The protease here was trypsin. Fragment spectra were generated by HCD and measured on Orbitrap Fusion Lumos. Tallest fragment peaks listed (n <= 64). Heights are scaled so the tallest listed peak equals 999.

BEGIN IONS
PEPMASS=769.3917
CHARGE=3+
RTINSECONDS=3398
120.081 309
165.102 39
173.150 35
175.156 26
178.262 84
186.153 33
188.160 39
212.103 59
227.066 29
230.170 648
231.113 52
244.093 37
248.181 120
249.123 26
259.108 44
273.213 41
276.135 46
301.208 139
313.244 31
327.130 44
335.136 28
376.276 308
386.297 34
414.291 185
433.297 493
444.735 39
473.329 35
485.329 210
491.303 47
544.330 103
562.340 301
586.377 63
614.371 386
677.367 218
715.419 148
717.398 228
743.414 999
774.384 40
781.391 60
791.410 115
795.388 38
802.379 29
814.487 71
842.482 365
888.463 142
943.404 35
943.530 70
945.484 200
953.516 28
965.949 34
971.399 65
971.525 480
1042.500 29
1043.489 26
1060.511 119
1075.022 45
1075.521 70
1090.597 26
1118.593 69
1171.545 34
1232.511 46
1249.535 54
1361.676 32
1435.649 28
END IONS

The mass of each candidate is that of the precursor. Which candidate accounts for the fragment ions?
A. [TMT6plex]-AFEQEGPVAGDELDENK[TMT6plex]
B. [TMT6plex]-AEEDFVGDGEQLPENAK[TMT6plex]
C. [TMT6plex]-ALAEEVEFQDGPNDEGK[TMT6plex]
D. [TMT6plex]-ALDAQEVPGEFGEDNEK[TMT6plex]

Choice C, [TMT6plex]-ALAEEVEFQDGPNDEGK[TMT6plex].

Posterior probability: 0.99
Fragment assignments:
  376.276 y1
  433.297 y2
  562.340 y3
  677.367 y4
  791.410 y5
  888.463 y6
  444.735 y6^2
  945.484 y7
  1060.511 y8
  301.208 b1
  414.291 b2
  485.329 b3
  614.371 b4
  743.414 b5
  842.482 b6
  971.525 b7
  1118.593 b8
  1361.676 b10
  544.330 y3-H2O
  774.384 y5-NH3
  1042.500 y8-H2O
  1043.489 y8-NH3
  1171.545 y9-NH3
  953.516 b7-H2O
  273.213 a1
  386.297 a2
  586.377 a4
  715.419 a5
  814.487 a6
  943.530 a7
  1090.597 a8
  212.103 internal PN
  244.093 internal QD
  276.135 internal FQ
  327.130 internal PND
  120.081 imm. F
  230.170 whole tag